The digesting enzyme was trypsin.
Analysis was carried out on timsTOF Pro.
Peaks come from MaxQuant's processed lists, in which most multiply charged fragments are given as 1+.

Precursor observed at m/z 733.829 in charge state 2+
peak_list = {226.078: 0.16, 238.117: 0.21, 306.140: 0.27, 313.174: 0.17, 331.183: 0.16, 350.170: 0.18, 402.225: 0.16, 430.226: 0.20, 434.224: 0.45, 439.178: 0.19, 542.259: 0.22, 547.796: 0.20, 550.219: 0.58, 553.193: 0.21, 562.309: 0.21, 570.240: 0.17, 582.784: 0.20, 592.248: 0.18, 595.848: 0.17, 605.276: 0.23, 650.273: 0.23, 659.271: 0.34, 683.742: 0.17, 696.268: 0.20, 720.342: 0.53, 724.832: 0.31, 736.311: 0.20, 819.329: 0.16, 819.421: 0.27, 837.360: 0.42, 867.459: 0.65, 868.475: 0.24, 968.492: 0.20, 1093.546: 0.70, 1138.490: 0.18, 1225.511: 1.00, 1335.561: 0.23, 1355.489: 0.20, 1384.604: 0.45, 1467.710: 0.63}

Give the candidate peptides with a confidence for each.
LQSTAETWDQC(cam)K (prob. 99%)

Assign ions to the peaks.
550.22: y4+; 736.31: y5+; 837.36: y6+; 1138.49: y9+; 1225.51: y10+; 430.23: b4+; 819.33: y6-H2O+; 1335.56: y11-H2O+; 724.83: prec-H2O++